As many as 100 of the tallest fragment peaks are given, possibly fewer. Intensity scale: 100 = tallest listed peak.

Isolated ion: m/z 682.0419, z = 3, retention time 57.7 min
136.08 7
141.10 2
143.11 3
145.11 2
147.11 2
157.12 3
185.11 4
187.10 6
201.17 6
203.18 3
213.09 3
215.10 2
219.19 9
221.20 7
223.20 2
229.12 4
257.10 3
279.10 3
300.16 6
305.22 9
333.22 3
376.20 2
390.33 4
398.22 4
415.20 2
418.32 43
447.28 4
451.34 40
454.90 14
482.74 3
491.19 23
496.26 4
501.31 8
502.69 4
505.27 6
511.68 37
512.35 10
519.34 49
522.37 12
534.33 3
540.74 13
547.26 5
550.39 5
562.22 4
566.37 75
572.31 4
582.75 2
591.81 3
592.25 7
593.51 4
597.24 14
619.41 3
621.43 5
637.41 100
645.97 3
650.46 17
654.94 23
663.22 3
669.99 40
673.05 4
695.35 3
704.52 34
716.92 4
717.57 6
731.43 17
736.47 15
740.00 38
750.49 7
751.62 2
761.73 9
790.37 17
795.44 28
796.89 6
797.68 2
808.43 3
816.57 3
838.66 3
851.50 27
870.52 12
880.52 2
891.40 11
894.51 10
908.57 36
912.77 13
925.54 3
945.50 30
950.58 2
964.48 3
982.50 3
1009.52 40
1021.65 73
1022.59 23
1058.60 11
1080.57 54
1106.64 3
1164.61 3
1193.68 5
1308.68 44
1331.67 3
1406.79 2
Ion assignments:
  451.34 y1+ +K(+304.21)
  566.37 y2+ +N(+0.98)
  637.41 y3+ +A
  736.47 y4+ +V
  851.50 y5+ +D
  964.48 y6+ +L
  482.74 y6++
  418.32 b1+ +(+304.21)-L
  519.34 b2+ +T
  731.43 b4+ +PD
  894.51 b5+ +Y
  1009.52 b6+ +D
  505.27 b6++
  1080.57 b7+ +A
  540.74 b7++
  1193.68 b8+ +L
  597.24 b8++
  1308.68 b9+ +D
  654.94 b9++
  704.52 b10++ +V
  740.00 b11++ +A
  619.41 y3-H2O+
  501.31 b2-H2O+
  390.33 a1+
  136.08 immonium Y
ID: (+304.21)-LTPDYDALDVAN(+0.98)K(+304.21) (0.99)
Theoretical neutral mass: 2043.0986 Da
Intensity explained: 51%
Cleavages seen: 11 of 12
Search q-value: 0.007

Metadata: The sample was prepared from Vitis vinifera. Sample details: strain: 41B embryogenic cell line; material: nuclei of embryogenic suspension cells; medium: half-strength MS medium with glycerol, maltose and naphthoxyacetic acid; extract: NaCl fraction (nucleosolic proteins); itraq mix: wild type (4 channels) and VvMSA-RNAi (4 channels). Protease for the digest: trypsin. MS/MS acquired on LTQ Orbitrap Velos. Fragment masses are of low resolution, good to about 0.5 m/z.